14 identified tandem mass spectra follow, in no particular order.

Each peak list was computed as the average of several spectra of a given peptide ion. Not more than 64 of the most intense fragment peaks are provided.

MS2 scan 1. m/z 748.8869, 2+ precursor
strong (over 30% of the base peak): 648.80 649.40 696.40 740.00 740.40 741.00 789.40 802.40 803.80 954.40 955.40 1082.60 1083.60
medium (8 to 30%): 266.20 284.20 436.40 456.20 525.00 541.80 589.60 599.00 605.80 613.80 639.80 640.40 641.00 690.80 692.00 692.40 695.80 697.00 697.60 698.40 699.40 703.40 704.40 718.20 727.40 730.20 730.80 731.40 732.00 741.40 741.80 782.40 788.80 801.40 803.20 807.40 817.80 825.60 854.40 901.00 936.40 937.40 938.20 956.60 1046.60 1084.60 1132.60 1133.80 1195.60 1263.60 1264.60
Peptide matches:
1. VTTIKEEPYAMSK (prob. 0.99)
Monoisotopic mass: 1495.7592 Da
Matched peaks: 436.40 (y4+) | 696.40 (y6+) | 825.60 (y7+) | 954.40 (y8+) | 1082.60 (y9+) | 541.80 (y9++) | 1195.60 (y10+) | 648.80 (y11++) | 801.40 (b7+) | 1132.60 (b10+) | 1263.60 (b11+) | 807.40 (y7-H2O+) | 937.40 (y8-NH3+) | 284.20 (b3-H2O+) | 740.00 (precursor-H2O++) | 955.40 (y8+ iso1)

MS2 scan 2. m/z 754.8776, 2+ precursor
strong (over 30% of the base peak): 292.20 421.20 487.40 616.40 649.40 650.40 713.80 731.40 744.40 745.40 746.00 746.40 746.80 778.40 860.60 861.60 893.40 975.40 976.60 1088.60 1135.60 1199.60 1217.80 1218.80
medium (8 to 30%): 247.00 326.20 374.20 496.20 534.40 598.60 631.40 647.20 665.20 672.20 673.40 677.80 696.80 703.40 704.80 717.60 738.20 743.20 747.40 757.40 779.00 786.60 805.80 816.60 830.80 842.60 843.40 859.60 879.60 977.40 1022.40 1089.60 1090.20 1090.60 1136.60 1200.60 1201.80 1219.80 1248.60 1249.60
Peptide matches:
1. YKEIDEDEILNK (prob. 0.99)
Monoisotopic mass: 1507.7406 Da
Matched peaks: 374.20 (y3+) | 487.40 (y4+) | 616.40 (y5+) | 731.40 (y6+) | 860.60 (y7+) | 975.40 (y8+) | 1088.60 (y9+) | 1217.80 (y10+) | 292.20 (b2+) | 421.20 (b3+) | 534.40 (b4+) | 649.40 (b5+) | 778.40 (b6+) | 893.40 (b7+) | 1022.40 (b8+) | 1135.60 (b9+) | 1248.60 (b10+) | 631.40 (b5-H2O+) | 746.00 (precursor-H2O++) | 861.60 (y7+ iso1) | 976.60 (y8+ iso1) | 1089.60 (y9+ iso1) | 1136.60 (b9+ iso1) | 1218.80 (y10+ iso1)

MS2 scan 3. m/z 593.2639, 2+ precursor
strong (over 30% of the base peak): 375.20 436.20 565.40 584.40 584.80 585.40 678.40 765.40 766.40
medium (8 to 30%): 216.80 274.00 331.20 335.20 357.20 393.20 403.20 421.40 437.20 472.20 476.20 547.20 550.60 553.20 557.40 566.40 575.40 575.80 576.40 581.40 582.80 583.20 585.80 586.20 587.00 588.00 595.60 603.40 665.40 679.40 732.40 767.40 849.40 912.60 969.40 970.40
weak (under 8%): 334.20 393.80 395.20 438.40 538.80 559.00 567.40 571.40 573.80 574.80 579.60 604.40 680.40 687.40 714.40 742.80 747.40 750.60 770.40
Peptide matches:
1. TDGFSLETC[Carbamidomethyl]R (prob. 0.99)
Monoisotopic mass: 1184.5132 Da
Matched peaks: 335.20 (y2+) | 436.20 (y3+) | 565.40 (y4+) | 678.40 (y5+) | 765.40 (y6+) | 912.60 (y7+) | 969.40 (y8+) | 274.00 (b3+) | 747.40 (y6-H2O+) | 403.20 (b4-H2O+) | 603.40 (b6-H2O+) | 732.40 (b7-H2O+) | 393.20 (a4+) | 584.40 (precursor-H2O++) | 437.20 (y3+ iso1) | 604.40 (b6-H2O+ iso1) | 679.40 (y5+ iso1) | 766.40 (y6+ iso1) | 970.40 (y8+ iso1)

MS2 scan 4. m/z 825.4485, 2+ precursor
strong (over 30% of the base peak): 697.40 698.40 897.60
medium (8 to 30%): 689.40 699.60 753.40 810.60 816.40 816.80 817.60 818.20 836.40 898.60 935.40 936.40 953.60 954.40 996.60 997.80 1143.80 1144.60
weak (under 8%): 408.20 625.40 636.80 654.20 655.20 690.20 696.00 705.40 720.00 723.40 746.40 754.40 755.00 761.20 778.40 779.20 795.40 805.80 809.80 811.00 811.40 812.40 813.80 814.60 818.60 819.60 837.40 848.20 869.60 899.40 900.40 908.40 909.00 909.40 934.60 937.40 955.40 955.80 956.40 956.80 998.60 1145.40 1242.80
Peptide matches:
1. YEDVFVSIPLQIAR (prob. 0.90)
Monoisotopic mass: 1648.8825 Da
Matched peaks: 697.40 (y6+) | 810.60 (y7+) | 897.60 (y8+) | 996.60 (y9+) | 1143.80 (y10+) | 1242.80 (y11+) | 408.20 (b3+) | 654.20 (b5+) | 753.40 (b6+) | 953.60 (b8+) | 935.40 (b8-H2O+) | 816.80 (precursor-H2O++) | 655.20 (b5+ iso1) | 698.40 (y6+ iso1) | 754.40 (b6+ iso1) | 898.60 (y8+ iso1) | 936.40 (b8-H2O+ iso1) | 954.40 (b8+ iso1)

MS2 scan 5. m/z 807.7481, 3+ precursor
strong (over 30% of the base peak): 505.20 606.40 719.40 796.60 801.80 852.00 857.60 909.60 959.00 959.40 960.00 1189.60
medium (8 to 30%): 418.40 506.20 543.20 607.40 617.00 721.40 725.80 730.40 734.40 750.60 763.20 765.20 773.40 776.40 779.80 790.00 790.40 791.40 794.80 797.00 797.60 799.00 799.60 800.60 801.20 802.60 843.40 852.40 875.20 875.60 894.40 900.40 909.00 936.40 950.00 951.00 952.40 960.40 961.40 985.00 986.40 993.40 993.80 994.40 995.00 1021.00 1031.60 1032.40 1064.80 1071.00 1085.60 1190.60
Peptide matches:
1. YILEDPTQASAFPLGVLTSENR (prob. 0.99)
Monoisotopic mass: 2420.2224 Da
Matched peaks: 418.40 (y3+) | 505.20 (y4+) | 606.40 (y5+) | 719.40 (y6+) | 875.60 (y8+) | 1085.60 (y10+) | 617.00 (y11++) | 894.40 (y17++) | 952.40 (y18++) | 1031.60 (b9+) | 1189.60 (b11+) | 852.00 (b16++) | 959.00 (b18++) | 801.80 (precursor-H2O+++) | 506.20 (y4+ iso1) | 607.40 (y5+ iso1) | 1190.60 (b11+ iso1)

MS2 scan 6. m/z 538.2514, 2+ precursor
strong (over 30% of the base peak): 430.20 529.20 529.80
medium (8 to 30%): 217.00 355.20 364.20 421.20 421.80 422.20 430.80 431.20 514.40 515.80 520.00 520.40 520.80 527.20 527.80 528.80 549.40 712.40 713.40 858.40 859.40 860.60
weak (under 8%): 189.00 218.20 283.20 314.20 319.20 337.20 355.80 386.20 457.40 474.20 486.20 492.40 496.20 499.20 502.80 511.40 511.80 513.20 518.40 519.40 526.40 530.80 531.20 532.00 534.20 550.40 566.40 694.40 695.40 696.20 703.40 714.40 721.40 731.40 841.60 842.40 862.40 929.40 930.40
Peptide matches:
1. SEFYGHHAK (prob. 0.99)
Monoisotopic mass: 1074.4883 Da
Matched peaks: 218.20 (y2+) | 355.20 (y3+) | 492.40 (y4+) | 549.40 (y5+) | 712.40 (y6+) | 859.40 (y7+) | 430.20 (y7++) | 217.00 (b2+) | 364.20 (b3+) | 527.20 (b4+) | 721.40 (b6+) | 858.40 (b7+) | 929.40 (b8+) | 337.20 (y3-H2O+) | 694.40 (y6-H2O+) | 695.40 (y6-NH3+) | 703.40 (b6-H2O+) | 499.20 (a4+) | 529.20 (precursor-H2O++) | 550.40 (y5+ iso1) | 860.60 (y7+ iso1)

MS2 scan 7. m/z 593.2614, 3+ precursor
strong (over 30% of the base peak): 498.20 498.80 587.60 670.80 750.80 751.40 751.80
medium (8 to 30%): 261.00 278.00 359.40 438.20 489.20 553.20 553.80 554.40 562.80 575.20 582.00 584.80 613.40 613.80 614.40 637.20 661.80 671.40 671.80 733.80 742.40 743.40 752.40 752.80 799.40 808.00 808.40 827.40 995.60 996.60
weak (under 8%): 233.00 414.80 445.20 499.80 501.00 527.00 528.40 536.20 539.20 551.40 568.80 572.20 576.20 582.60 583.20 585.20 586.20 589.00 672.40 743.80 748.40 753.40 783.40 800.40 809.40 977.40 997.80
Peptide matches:
1. YNC[Carbamidomethyl]DTEPASHEDLVK (prob. 0.99)
Monoisotopic mass: 1776.7625 Da
Matched peaks: 359.40 (y3+) | 827.40 (y7+) | 995.60 (y9+) | 498.20 (y9++) | 562.80 (y10++) | 613.40 (y11++) | 670.80 (y12++) | 750.80 (y13++) | 278.00 (b2+) | 438.20 (b3+) | 553.20 (b4+) | 783.40 (b6+) | 261.00 (b2-NH3+) | 536.20 (b4-NH3+) | 637.20 (b5-NH3+) | 587.60 (precursor-H2O+++)

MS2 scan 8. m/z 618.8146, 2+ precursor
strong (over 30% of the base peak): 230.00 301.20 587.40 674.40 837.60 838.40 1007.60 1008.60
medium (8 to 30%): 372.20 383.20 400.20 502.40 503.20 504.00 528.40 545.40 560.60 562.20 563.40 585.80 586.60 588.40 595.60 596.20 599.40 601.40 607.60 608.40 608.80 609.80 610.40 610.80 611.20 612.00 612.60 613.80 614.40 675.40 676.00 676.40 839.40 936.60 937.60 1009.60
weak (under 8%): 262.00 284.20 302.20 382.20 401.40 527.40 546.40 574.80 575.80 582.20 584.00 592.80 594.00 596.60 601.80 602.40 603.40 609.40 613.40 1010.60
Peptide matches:
1. TQAVYSPVESR (prob. 0.99)
Monoisotopic mass: 1235.6146 Da
Matched peaks: 587.40 (y5+) | 674.40 (y6+) | 837.60 (y7+) | 936.60 (y8+) | 1007.60 (y9+) | 230.00 (b2+) | 301.20 (b3+) | 400.20 (b4+) | 563.40 (b5+) | 284.20 (b3-NH3+) | 382.20 (b4-H2O+) | 383.20 (b4-NH3+) | 545.40 (b5-H2O+) | 609.80 (precursor-H2O++) | 401.40 (b4+ iso1) | 588.40 (y5+ iso1) | 675.40 (y6+ iso1) | 838.40 (y7+ iso1) | 937.60 (y8+ iso1) | 1008.60 (y9+ iso1)

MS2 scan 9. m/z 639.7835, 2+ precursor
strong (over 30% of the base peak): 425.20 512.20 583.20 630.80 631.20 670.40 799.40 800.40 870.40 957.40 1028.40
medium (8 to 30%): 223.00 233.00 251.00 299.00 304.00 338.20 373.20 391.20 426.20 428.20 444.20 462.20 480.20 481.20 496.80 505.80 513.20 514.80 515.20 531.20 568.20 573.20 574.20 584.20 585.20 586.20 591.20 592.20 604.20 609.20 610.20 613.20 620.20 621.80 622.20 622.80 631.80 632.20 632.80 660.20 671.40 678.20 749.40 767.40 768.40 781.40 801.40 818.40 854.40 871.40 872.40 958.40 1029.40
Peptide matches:
1. YSASAESASSYR (prob. 0.99)
Monoisotopic mass: 1277.5524 Da
Matched peaks: 338.20 (y2+) | 425.20 (y3+) | 512.20 (y4+) | 583.20 (y5+) | 670.40 (y6+) | 799.40 (y7+) | 870.40 (y8+) | 957.40 (y9+) | 1028.40 (y10+) | 514.80 (y10++) | 251.00 (b2+) | 480.20 (b5+) | 609.20 (b6+) | 767.40 (b8+) | 854.40 (b9+) | 233.00 (b2-H2O+) | 462.20 (b5-H2O+) | 591.20 (b6-H2O+) | 678.20 (b7-H2O+) | 223.00 (a2+) | 391.20 (b4-H2O+ or y7-H2O++) | 630.80 (precursor-H2O++) | 426.20 (y3+ iso1) | 513.20 (y4+ iso1) | 584.20 (y5+ iso1) | 671.40 (y6+ iso1) | 800.40 (y7+ iso1) | 871.40 (y8+ iso1) | 958.40 (y9+ iso1) | 1029.40 (y10+ iso1)

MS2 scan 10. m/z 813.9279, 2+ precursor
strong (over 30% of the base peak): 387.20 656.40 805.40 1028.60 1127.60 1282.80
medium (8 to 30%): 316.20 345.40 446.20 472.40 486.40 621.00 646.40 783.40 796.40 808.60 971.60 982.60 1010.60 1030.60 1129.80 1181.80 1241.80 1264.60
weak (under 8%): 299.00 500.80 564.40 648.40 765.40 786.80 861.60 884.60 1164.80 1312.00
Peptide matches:
1. WEAIVGSTHSLTPTK (prob. 0.99)
Monoisotopic mass: 1625.8413 Da
Matched peaks: 345.40 (y3+) | 446.20 (y4+) | 646.40 (y6+) | 783.40 (y7+) | 884.60 (y8+) | 971.60 (y9+) | 486.40 (y9++) | 1028.60 (y10+) | 1127.60 (y11+) | 564.40 (y11++) | 621.00 (y12++) | 316.20 (b2+) | 387.20 (b3+) | 656.40 (b6+) | 1181.80 (b11+) | 1282.80 (b12+) | 765.40 (y7-H2O+) | 1010.60 (y10-H2O+) | 1264.60 (b12-H2O+) | 472.40 (a4+) | 805.40 (precursor-H2O++)

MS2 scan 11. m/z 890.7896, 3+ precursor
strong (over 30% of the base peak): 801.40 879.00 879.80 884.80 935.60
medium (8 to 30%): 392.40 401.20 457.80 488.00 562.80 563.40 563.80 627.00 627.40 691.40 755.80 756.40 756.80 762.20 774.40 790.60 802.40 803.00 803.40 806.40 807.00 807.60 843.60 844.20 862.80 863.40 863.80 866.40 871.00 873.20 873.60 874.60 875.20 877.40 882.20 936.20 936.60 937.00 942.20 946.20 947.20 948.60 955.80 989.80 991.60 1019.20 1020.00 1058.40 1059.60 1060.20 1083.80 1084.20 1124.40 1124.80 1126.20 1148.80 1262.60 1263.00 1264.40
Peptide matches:
1. [Acetyl]-TTEMQEIAITEEKPLLPGQSDAVK (prob. 0.99)
Monoisotopic mass: 2669.3470 Da
Matched peaks: 801.40 (y8+) | 1124.80 (y11+) | 627.00 (y12++) | 691.40 (y13++) | 863.40 (y16++) | 1083.80 (y20++) | 1264.40 (y23++) | 1059.60 (b9+) | 879.00 (b15++) | 935.60 (b16++) | 1263.00 (b23++) | 884.80 (precursor-H2O+++) | 802.40 (y8+ iso1)

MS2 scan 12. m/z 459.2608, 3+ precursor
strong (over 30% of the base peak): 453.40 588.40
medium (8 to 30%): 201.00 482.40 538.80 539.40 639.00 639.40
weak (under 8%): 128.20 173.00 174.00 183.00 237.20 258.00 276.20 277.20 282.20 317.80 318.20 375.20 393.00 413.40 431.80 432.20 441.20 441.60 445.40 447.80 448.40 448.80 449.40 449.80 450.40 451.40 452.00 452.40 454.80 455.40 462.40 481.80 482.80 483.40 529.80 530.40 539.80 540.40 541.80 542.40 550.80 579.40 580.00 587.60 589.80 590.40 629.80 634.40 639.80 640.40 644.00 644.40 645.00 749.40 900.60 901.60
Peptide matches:
1. VTVITLDTKEEK (prob. 0.99)
Monoisotopic mass: 1374.7606 Da
Matched peaks: 276.20 (y2+) | 317.80 (y5++) | 431.80 (y7++) | 482.40 (y8++) | 538.80 (y9++) | 588.40 (y10++) | 639.00 (y11++) | 201.00 (b2+) | 453.40 (precursor-H2O+++)

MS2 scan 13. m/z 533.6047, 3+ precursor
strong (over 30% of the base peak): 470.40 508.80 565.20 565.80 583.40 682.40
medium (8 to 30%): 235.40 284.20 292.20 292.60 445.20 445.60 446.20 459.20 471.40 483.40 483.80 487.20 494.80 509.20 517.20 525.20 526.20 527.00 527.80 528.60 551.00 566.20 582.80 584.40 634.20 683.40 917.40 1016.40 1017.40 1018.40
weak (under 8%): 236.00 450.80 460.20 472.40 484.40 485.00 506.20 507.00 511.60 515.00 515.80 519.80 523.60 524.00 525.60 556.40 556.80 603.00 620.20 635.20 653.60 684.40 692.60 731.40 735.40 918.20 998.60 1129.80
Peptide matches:
1. TDEC[Carbamidomethyl]QPWVLPVVR (prob. 0.99)
Monoisotopic mass: 1597.7923 Da
Matched peaks: 470.40 (y4+) | 583.40 (y5+) | 292.20 (y5++) | 682.40 (y6+) | 483.40 (y8++) | 506.20 (b4+) | 634.20 (b5+) | 731.40 (b6+) | 917.40 (b7+) | 459.20 (b7++) | 1016.40 (b8+) | 508.80 (b8++) | 565.20 (b9++) | 556.40 (b9-H2O++) | 527.80 (precursor-H2O+++) | 471.40 (y4+ iso1) | 584.40 (y5+ iso1) | 635.20 (b5+ iso1) | 683.40 (y6+ iso1) | 1017.40 (b8+ iso1)

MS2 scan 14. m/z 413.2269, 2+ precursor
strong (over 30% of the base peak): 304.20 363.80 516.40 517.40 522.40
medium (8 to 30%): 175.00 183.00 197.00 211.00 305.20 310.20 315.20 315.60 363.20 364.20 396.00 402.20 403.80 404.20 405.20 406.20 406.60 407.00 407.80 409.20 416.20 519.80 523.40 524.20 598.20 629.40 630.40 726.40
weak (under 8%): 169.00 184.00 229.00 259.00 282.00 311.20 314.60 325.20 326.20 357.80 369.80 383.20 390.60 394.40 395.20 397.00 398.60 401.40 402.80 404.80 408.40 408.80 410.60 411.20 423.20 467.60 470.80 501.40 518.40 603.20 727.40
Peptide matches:
1. VPIPDER (prob. 0.98)
Monoisotopic mass: 824.4392 Da
Matched peaks: 175.00 (y1+) | 304.20 (y2+) | 516.40 (y4+) | 629.40 (y5+) | 315.20 (y5++) | 726.40 (y6+) | 363.80 (y6++) | 197.00 (b2+) | 310.20 (b3+) | 522.40 (b5+) | 402.20 (y3-NH3+) | 404.20 (precursor-H2O++) | 517.40 (y4+ iso1) | 523.40 (b5+ iso1) | 630.40 (y5+ iso1) | 727.40 (y6+ iso1)

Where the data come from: The sample under study is from Danio rerio. Fragmentation type: CID. Low-resolution MS/MS; allow 0.5 m/z on fragment masses.